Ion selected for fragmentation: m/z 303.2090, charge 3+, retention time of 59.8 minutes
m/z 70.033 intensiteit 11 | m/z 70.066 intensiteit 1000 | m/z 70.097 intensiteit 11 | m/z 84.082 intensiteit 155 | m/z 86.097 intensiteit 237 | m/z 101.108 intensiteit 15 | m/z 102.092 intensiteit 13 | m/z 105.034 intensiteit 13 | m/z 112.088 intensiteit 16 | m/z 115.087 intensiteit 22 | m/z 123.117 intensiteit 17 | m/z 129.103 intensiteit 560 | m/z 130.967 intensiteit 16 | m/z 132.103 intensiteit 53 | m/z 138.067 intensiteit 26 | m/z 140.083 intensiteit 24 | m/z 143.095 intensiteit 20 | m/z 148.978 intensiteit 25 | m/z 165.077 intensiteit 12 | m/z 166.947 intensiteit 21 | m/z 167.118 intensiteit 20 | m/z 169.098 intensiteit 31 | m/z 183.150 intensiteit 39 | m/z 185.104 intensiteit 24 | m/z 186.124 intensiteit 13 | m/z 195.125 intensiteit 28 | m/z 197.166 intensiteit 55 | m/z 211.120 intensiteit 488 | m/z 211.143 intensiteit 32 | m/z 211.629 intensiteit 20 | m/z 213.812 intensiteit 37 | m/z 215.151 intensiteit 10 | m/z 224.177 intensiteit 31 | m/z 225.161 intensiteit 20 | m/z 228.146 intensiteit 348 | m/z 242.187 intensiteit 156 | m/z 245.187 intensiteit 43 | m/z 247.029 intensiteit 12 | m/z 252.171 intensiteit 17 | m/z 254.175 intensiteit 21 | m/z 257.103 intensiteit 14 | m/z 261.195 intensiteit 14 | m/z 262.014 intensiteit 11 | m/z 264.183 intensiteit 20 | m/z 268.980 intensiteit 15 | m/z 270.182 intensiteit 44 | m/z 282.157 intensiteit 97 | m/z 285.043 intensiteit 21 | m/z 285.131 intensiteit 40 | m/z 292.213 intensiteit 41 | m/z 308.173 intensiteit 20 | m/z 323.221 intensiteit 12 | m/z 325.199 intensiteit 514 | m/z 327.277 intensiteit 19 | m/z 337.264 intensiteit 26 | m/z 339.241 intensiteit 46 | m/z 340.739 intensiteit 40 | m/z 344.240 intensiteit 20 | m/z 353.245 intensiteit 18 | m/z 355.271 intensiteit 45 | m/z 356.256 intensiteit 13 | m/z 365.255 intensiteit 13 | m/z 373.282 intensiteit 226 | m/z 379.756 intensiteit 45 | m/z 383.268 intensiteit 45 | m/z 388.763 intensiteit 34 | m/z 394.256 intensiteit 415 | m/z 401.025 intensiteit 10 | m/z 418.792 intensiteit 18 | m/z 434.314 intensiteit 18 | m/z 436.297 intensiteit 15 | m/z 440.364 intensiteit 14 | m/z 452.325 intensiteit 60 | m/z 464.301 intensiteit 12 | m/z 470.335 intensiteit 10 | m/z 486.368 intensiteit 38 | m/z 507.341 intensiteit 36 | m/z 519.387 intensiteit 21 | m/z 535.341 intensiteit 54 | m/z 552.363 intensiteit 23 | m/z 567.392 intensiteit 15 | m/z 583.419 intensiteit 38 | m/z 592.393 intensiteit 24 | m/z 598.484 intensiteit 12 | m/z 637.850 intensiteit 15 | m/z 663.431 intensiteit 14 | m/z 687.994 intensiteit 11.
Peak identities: {"y1": 132.103, "y2": 245.187, "y3": 373.282, "y4": 486.368, "y5": 583.419, "y5++": 292.213, "y6++": 340.739, "y7++": 418.792, "b2": 228.146, "b3": 325.199, "b4++": 211.629, "b5": 535.341, "b6": 663.431, "b7++": 388.763, "y3-H2O": 355.271, "y3-NH3": 356.256, "b2-NH3": 211.120, "b3-NH3": 308.173, "b7-H2O++": 379.756, "a5": 507.341, "PI-CO internal": 183.150, "PI internal": 211.143, "IK internal": 242.187, "PIK internal": 339.241, "PIKL internal": 452.325, "RPPI internal": 464.301, "imm(P)": 70.066, "imm(K-NH3)": 84.082, "imm(L/I)": 86.097, "imm(K)": 101.108, "imm(R-NH3)": 112.088}
Possible sequences:
  ARPPIKLL | confident
Mods: none
Formula: C43H78N12O9
Precursor mass error: +4.1 ppm
Matched intensity: 65%
Backbone bonds with an ion: 7 of 7
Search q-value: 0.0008
Species: Homo sapiens

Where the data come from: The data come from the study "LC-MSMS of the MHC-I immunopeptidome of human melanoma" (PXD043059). Organism of origin: Homo sapiens. Sample details: extract: MHC class I immunoprecipitated peptides. Data were acquired on peptides that had not been treated with a protease. Instrument: orbitrap.